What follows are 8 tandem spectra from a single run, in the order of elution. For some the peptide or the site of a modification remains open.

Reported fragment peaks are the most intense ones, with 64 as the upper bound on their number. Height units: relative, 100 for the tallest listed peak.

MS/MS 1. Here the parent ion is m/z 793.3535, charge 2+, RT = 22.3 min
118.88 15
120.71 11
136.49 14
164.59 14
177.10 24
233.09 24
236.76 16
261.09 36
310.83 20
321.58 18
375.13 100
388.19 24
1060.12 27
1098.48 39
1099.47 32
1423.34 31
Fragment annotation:
1098.48	y9
261.09	b2
375.13	b3
233.09	a2
Assignment: MENITEIC[Carbamidomethyl]YNGNK [90%]
PTMs: carbamidomethylation on C8 | Chemical formula: C65H104N18O24S2 | Precursor mass error: +0.8 ppm | Intensity explained: 45%

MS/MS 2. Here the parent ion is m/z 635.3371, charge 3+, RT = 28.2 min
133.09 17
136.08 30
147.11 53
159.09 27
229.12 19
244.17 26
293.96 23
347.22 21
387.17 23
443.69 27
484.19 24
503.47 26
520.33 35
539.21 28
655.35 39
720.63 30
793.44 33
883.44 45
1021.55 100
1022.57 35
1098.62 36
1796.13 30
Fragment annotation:
147.11	y1
655.35	y6
883.44	y8
520.33	b4
793.44	b6
1021.55	b8
159.09	W immonium
Assignment: RHILWSIDPMHGNTVK [90%]
PTMs: none | Chemical formula: C85H134N26O22S | Precursor mass error: +0.4 ppm | Intensity explained: 46%

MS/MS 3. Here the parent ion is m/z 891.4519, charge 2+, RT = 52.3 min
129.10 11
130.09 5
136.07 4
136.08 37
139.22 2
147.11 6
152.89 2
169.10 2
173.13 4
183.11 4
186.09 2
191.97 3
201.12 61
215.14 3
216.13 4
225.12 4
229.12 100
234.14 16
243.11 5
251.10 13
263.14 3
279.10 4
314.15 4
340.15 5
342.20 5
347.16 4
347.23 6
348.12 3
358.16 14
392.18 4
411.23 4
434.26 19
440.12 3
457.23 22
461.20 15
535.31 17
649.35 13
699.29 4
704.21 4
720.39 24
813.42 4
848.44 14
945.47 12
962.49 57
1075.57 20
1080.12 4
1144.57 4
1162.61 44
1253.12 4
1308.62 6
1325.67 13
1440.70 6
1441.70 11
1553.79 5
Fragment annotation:
147.11	y1
234.14	y2
347.23	y3
434.26	y4
535.31	y5
649.35	y6
720.39	y7
848.44	y8
962.49	y9
1075.57	y10
1162.61	y11
1325.67	y12
1440.70	y13
1553.79	y14
229.12	b2
342.20	b3
457.23	b4
129.10	y1-18
130.09	y1-17
216.13	y2-18
945.47	y9-17
201.12	a2
186.09	internal AN
243.11	internal NQ
251.10	internal YS
279.10	internal DY
314.15	internal NQA
340.15	internal ELD-18
358.16	internal ELD
392.18	internal LDY
136.08	Y immonium
1441.70	y13 M+1
Assignment: VELDYSINQANTSLSK [50%] or VEIDYSINQANTSLSK [50%]

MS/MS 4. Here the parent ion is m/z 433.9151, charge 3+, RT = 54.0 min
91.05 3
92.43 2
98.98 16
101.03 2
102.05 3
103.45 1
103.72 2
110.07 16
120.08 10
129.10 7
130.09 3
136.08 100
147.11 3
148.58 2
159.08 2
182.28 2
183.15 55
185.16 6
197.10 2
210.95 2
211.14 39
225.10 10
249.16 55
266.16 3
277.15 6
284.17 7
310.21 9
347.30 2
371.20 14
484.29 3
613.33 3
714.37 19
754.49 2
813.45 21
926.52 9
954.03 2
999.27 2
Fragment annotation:
147.11	y1
284.17	y2
371.20	y3
484.29	y4
613.33	y5
714.37	y6
813.45	y7
926.52	y8
277.15	b2
129.10	y1-18
130.09	y1-17
266.16	y2-18
249.16	a2
183.15	internal IP-28
197.10	internal SH-28
211.14	internal IP
225.10	internal SH
310.21	internal PLV
102.05	E immonium
110.07	H immonium
136.08	Y immonium
Assignment: YIPLVTEISHK [50%] or YIPIVTEISHK [50%]

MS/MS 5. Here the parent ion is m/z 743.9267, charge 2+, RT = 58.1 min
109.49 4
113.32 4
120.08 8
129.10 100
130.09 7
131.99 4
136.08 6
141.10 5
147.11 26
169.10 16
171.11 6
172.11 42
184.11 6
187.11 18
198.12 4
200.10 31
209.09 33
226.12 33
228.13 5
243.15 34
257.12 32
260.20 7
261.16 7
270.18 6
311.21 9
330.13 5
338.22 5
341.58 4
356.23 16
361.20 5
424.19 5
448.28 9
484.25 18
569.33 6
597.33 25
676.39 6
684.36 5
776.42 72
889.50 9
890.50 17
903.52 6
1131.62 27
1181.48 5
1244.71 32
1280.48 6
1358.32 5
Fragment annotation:
147.11	y1
260.20	y2
448.28	y4
676.39	y6
903.52	y8
1131.62	y10
1244.71	y11
243.15	b2
356.23	b3
129.10	y1-18
130.09	y1-17
226.12	b2-17
338.22	b3-18
Assignment: NKLDLNLEVSTIK [99%]
PTMs: none | Chemical formula: C65H115N17O22 | Precursor mass error: -0.9 ppm | Intensity explained: 41%

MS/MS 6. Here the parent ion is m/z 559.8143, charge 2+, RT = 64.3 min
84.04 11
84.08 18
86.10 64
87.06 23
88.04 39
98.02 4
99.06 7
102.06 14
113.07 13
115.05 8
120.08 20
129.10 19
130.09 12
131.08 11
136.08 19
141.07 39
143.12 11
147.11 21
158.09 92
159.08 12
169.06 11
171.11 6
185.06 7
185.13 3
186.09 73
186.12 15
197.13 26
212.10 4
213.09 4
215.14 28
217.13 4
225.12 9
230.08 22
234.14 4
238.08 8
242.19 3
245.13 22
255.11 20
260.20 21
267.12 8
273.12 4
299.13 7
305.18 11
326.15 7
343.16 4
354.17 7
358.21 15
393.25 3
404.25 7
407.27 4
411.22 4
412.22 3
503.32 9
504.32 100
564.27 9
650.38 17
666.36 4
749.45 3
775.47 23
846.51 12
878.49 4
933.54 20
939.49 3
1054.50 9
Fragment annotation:
147.11	y1
260.20	y2
407.27	y3
504.32	y4
775.47	y7
846.51	y8
933.54	y9
186.09	b2
273.12	b3
129.10	y1-18
130.09	y1-17
242.19	y2-18
169.06	b2-17
255.11	b3-18
326.15	b4-18
87.06	a1
158.09	a2
131.08	internal AS-28
141.07	internal AS-18
159.08	internal AS
197.13	internal TI-18
215.14	internal TI
217.13	internal PF-28
245.13	internal PF
358.21	internal IPF
84.08	K-17 immonium
86.10	L/I immonium
120.08	F immonium
Assignment: NASAGTIPFLK [99%]
PTMs: none | Chemical formula: C51H83N13O15 | Precursor mass error: +0.8 ppm | Intensity explained: 69%

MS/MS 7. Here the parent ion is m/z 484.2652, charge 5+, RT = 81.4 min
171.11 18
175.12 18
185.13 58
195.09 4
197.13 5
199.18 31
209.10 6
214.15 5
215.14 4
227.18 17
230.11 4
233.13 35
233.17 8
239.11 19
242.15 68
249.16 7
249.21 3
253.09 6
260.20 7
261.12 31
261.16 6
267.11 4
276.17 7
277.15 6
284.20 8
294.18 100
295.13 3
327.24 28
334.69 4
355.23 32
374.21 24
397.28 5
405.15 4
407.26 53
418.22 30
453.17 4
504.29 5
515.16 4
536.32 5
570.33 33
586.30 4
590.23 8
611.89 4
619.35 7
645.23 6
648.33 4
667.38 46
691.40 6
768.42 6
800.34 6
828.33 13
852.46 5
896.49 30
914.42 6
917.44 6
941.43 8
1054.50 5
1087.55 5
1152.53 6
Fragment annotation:
294.18	y2
407.26	y3
570.33	y4
667.38	y5
768.42	y6
896.49	y8
185.13	b2
242.15	b3
355.23	b4
276.17	y2-18
277.15	y2-17
214.15	a3
327.24	a4
171.11	internal GI
197.13	internal IT-18
199.18	internal II-28
209.10	internal HA
215.14	internal IT
227.18	internal II
230.11	internal GAT
233.13	internal PY-28
233.17	internal LF-28
239.11	internal TH
253.09	internal DH
261.12	internal PY
261.16	internal LF
267.11	internal HE
284.20	internal GII
374.21	internal PYL
453.17	internal AHED
Assignment: IAGIIITHAHEDHIGATPYLFK [90%]
PTMs: none | Chemical formula: C113H173N29O30 | Precursor mass error: -0.3 ppm | Intensity explained: 78%

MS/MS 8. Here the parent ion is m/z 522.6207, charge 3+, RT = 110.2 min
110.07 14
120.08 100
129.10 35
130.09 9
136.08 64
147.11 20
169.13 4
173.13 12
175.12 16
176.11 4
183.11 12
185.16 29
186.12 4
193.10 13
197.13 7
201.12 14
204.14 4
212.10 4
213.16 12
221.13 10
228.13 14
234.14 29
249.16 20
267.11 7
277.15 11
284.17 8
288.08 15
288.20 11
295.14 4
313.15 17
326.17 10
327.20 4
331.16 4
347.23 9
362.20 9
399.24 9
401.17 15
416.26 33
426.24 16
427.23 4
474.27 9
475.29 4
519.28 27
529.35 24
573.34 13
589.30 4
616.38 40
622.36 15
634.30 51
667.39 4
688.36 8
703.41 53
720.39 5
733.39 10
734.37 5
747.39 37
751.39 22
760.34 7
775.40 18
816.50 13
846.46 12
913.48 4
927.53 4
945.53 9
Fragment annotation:
147.11	y1
234.14	y2
347.23	y3
519.28	y5
634.30	y6
747.39	y7
846.46	y8
945.53	y9
277.15	b2
720.39	b7
129.10	y1-18
130.09	y1-17
249.16	a2
288.08	internal DGD
331.16	internal SSGV
401.17	internal LDGD
136.08	Y immonium
Assignment: YLLSSGVVLDGDISK [99%]
PTMs: none | Chemical formula: C70H116N16O24 | Precursor mass error: +3.5 ppm | Intensity explained: 36%
Probable second peptide in the scan: LPNTPVELSSIQLR/3 at m/z 522.97, with y1 175.12, y2 288.20, y3 416.26, b4 426.24, y4 529.35, y5 616.38, b6 622.36, y6 703.41, b7 751.39, y7 816.50

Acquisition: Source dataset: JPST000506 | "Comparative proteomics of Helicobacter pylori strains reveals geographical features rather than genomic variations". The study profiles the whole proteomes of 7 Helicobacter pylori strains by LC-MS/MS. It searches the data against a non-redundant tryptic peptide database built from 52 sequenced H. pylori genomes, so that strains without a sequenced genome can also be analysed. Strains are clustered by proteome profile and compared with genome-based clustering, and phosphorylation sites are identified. Sample conditions: organism: Helicobacter pylori. Digested with trypsin.